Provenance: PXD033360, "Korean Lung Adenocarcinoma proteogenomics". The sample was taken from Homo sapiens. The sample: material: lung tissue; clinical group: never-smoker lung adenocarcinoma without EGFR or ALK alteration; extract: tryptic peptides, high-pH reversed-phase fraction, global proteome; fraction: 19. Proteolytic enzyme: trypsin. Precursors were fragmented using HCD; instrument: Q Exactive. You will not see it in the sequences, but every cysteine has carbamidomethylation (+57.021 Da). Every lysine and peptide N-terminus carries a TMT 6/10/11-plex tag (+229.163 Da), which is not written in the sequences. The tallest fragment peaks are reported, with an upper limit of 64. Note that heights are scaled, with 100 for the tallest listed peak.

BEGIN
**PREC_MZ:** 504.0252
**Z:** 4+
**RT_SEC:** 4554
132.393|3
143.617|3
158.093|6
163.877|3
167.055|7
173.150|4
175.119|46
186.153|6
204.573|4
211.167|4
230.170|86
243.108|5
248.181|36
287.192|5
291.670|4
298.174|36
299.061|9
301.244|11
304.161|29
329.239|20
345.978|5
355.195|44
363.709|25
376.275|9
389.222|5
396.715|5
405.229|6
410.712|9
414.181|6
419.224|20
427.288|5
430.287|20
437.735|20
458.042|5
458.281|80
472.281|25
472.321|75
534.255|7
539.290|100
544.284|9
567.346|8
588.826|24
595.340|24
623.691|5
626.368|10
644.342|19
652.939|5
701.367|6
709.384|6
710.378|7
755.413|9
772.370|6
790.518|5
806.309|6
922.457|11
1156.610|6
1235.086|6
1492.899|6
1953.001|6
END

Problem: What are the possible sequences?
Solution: VEHNQVGEKTEER (prob. 99%)

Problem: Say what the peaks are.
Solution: 158.093 [y1-NH3], 175.119 [y1], 230.170 [intact tag], 243.108 [int NQ], 298.174 [b3^2+], 301.244 [a1], 304.161 [y2], 329.239 [b1], 355.195 [b4^2+], 410.712 [b5-NH3^2+], 419.224 [b5^2+], 430.287 [a2], 458.281 [b2], 534.255 [y4], 539.290 [y7^2+], 567.346 [a3], 588.826 [y8^2+], 595.340 [b3], 644.342 [y9-NH3^2+], 701.367 [y10-NH3^2+], 709.384 [b4]

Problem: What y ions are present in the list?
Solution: y1, y2, y4, y7 and y8.